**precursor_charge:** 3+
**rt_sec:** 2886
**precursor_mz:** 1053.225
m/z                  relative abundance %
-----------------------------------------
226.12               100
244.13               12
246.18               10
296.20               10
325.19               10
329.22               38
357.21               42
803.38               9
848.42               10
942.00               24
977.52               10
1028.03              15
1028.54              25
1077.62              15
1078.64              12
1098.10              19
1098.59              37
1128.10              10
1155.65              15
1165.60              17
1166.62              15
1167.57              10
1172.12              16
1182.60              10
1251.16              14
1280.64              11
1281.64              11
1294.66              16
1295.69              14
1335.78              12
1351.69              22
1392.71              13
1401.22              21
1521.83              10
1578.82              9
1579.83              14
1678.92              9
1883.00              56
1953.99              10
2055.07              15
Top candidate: ATAIVDSGTSSITAPTEFLNKFFEGLDVVK 0.90
Calculated monoisotopic mass: 3156.6231 Da | Explained intensity: 52% | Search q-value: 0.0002
Marked peaks: b3-H2O 226.12, y16 1883.00, b4 357.21, y18++ M+1 1028.54, y16++ 942.00, y25++ 1351.69, y26++ 1401.22, y18 2055.07, y18++ 1028.03, y11 1295.69, y26-NH3++ 1392.71, b3 244.13, y17++ 977.52, y2 246.18, y20++ 1128.10

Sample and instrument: The sample: organism: Plasmodium falciparum; strain: NF54; extract: streptavidin pull-down of biotinylated proteins; method: nanoLC-MS/MS Orbitrap Exploris 480 DDA positive mode. Peptides were generated by digestion with trypsin. Ion dissociation was performed by HCD.